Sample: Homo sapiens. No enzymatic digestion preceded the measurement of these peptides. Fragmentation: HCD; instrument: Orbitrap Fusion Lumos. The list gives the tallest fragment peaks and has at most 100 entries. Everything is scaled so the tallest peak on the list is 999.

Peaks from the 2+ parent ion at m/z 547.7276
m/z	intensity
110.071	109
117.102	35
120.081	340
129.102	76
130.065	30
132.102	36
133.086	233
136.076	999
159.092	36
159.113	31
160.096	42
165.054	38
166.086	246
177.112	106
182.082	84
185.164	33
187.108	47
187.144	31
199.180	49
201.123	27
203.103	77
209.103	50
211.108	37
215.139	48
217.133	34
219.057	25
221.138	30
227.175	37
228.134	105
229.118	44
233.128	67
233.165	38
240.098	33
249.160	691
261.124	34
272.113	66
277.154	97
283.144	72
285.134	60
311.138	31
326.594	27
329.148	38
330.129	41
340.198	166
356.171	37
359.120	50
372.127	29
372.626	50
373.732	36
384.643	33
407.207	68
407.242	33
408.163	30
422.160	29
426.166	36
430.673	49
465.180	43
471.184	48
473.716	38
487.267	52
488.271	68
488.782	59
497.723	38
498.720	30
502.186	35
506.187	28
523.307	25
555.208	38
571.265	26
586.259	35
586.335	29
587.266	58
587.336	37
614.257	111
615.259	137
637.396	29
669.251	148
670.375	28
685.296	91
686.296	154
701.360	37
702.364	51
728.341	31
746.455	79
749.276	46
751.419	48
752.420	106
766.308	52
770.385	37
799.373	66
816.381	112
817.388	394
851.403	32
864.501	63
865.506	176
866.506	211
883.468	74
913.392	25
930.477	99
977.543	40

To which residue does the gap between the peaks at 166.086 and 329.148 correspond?
A gap of 163.062 fits tyrosine (Y), residue mass 163.063.

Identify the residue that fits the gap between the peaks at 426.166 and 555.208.
The gap comes to 129.042. The residue that fits is glutamate (E), residue mass 129.043.

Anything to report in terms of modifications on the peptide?
No, none to report.

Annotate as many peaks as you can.
166.086 = y(1) +F, 329.148 = y(2) +Y, 311.138 = b(2) +YF, 426.166 = b(3) +D, 555.208 = b(4) +E, 669.251 = b(5) +N, 766.308 = b(6) +P, 749.276 = b(6)-NH3, 283.144 = a(2), 359.120 = DEN internal, 506.187 = FDEN internal, 120.081 = imm. F, 136.076 = imm. Y

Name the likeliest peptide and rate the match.
YFDENPYF (confident)

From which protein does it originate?
Protein SET (SET, Q01105), residues 140 to 147 (not unique: other genes encoding it, 1).

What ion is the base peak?
The ion observed at m/z 136.076 is imm. Y. It represents the immonium ion of tyrosine.